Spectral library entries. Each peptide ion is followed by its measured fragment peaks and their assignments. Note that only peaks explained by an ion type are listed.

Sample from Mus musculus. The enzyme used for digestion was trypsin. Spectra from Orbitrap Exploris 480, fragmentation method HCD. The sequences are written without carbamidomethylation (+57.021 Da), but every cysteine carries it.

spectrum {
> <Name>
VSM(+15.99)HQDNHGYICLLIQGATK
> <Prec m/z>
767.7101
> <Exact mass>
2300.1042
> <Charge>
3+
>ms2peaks
(110.0711, 28) = H immonium
(129.1024, 20) = y1-H2O
(147.1127, 21) = y1
(248.1606, 24) = y2
(376.2196, 34) = y4
(483.2011, 23) = b8²⁺
(487.2487, 15) = y5-NH3
(504.2766, 34) = y5
(511.7084, 63) = b9²⁺
(593.2404, 77) = b10²⁺
(617.3641, 44) = y6
(649.7833, 43) = b11²⁺
(656.6621, 13) = y17³⁺
(714.2816, 16) = b6
(729.8023, 32) = b12²⁺
(730.4443, 57) = y7
(734.6826, 24) = y19³⁺
(746.3763, 61) = p-CH4SO³⁺
(761.7172, 21) = p-H2O³⁺
(762.0359, 31) = p-NH3³⁺
(786.3433, 34) = b13²⁺
(794.4141, 14) = y14²⁺
(794.9151, 15) = y14²⁺ 13C
(828.3356, 12) = b7
(842.8815, 26) = b14²⁺
(851.9334, 14) = y15²⁺
(899.4218, 17) = b15²⁺
(907.4509, 22) = y16-NH3²⁺
(915.9703, 23) = y16²⁺
(984.4831, 36) = y17²⁺
(1003.5624, 100) = y9
(1116.6379, 54) = y10
(1279.6954, 13) = y11
(1336.7483, 24) = y12
}
Posterior probability: 99%